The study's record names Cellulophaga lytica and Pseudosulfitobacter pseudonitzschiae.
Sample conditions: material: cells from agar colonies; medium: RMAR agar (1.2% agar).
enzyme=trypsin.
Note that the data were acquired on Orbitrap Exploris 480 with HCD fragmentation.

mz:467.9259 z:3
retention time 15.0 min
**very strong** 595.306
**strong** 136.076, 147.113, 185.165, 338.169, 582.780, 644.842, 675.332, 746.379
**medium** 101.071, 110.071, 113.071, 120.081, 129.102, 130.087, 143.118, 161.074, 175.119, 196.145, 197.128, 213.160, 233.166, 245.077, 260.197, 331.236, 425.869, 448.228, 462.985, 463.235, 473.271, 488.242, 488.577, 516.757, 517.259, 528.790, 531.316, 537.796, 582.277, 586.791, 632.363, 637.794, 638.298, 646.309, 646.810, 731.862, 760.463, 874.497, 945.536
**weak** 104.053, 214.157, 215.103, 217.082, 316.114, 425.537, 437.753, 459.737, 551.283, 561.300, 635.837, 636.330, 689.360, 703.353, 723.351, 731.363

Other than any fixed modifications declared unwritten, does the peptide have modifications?
No, none to report.

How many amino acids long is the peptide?
Its length is 13 residues.

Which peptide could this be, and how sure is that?
IVDEANKTAEALK
Chance of being right: 0.99

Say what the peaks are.
y1-18 = 129.102 | y1-17 = 130.087 | y1 = 147.113 | a2 = 185.165 | b2 = 213.160 | int. VD = 215.103 | int. DE-28 = 217.082 | int. DE = 245.077 | y2 = 260.197 | int. DEA = 316.114 | y3 = 331.236 | y8^2 = 437.753 | b9-17^2 = 463.235 | y9^2 = 473.271 | y10-18^2 = 528.790 | y5 = 531.316 | y10^2 = 537.796 | y11-17^2 = 586.791 | y11^2 = 595.306 | y6 = 632.363 | y12-18^2 = 635.837 | y12-17^2 = 636.330 | y12^2 = 644.842 | y7 = 760.463 | y8 = 874.497 | y9 = 945.536

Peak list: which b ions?
b2.

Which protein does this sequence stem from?
Large ribosomal subunit protein bL9 (rplI, F0RHN5, Cellulophaga lytica), residues 61 to 73.

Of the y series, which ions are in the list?
y1, y2, y3, y5, y6, y7, y8, y9, y10, y11 and y12.